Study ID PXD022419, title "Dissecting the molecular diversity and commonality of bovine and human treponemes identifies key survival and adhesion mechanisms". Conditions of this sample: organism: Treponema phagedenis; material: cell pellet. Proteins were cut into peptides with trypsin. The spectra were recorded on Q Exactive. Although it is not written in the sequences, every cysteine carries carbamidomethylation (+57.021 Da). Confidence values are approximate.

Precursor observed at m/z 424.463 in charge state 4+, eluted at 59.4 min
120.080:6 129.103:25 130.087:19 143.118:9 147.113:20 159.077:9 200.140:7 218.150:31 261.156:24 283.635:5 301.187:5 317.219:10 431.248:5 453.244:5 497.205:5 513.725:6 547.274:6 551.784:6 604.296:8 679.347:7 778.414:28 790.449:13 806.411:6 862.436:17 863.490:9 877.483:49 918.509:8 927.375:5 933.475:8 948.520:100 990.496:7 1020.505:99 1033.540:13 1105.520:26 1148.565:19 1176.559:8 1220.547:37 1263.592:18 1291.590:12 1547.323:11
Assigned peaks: y(1) = 147.113, y(2) = 218.150, y(3) = 317.219, y(5) = 547.274, y(6) = 604.296, y(9) = 927.375, y(10) 2+ = 513.725, b(2) = 159.077, b(10) = 1020.505, b(12) = 1148.565, b(13) = 1263.592, y(1)-H2O = 129.103, y(1)-NH3 = 130.087, y(2)-H2O = 200.140
Match: SAGINLIVVDAGDDVAK and a calcium ion in place of two protons (+37.947 Da), position not fixed by the fragments
Confidence: 0.90
Competing matches: none found
Observed mass: 1693.823 Da